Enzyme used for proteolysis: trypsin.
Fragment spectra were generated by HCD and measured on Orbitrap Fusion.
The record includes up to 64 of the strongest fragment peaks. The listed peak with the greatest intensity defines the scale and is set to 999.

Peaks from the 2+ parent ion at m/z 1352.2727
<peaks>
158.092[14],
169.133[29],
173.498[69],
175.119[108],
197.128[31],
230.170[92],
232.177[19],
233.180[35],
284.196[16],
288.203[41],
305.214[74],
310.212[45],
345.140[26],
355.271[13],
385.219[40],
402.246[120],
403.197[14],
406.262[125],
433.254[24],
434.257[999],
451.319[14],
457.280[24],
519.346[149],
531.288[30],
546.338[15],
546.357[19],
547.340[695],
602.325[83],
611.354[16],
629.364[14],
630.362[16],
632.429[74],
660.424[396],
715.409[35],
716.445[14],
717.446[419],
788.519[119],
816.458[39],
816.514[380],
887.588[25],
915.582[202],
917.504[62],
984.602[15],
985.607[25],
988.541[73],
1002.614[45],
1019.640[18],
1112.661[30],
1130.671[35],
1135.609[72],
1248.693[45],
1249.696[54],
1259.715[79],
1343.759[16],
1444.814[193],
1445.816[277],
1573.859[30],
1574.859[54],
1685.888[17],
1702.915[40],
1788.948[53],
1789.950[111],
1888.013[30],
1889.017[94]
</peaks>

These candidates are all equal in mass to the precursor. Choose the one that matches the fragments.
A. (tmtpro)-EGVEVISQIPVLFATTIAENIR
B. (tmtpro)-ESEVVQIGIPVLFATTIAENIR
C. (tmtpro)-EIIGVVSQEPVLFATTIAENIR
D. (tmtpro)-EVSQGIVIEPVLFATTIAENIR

Answer: C
In terms of matched b and y ions, the counts are 14 for A, 14 for B, 24 for C and 16 for D.

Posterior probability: 0.90
Annotated peaks: 175.119 = y1, 288.203 = y2, 402.246 = y3, 531.288 = y4, 602.325 = y5, 715.409 = y6, 816.458 = y7, 917.504 = y8, 988.541 = y9, 1135.609 = y10, 1248.693 = y11, 1444.814 = y13, 1573.859 = y14, 1788.948 = y16, 1888.013 = y17, 434.257 = b1, 547.340 = b2, 660.424 = b3, 717.446 = b4, 816.514 = b5, 915.582 = b6, 1002.614 = b7, 1130.671 = b8, 1259.715 = b9, 158.092 = y1-NH3, 385.219 = y3-NH3, 984.602 = b7-H2O, 1112.661 = b8-H2O, 406.262 = a1, 519.346 = a2, 632.429 = a3, 788.519 = a5, 887.588 = a6, 1343.759 = precursor-NH3²⁺, 169.133 = internal PV-CO, 197.128 = internal PV, 284.196 = internal IIG, 310.212 = internal PVL, 345.140 = internal SQE, 457.280 = internal PVLF, 629.364 = internal PVLFAT, 305.214 = intact tag, 1249.696 = y11 iso1, 1445.816 = y13 iso1, 1574.859 = y14 iso1, 1789.950 = y16 iso1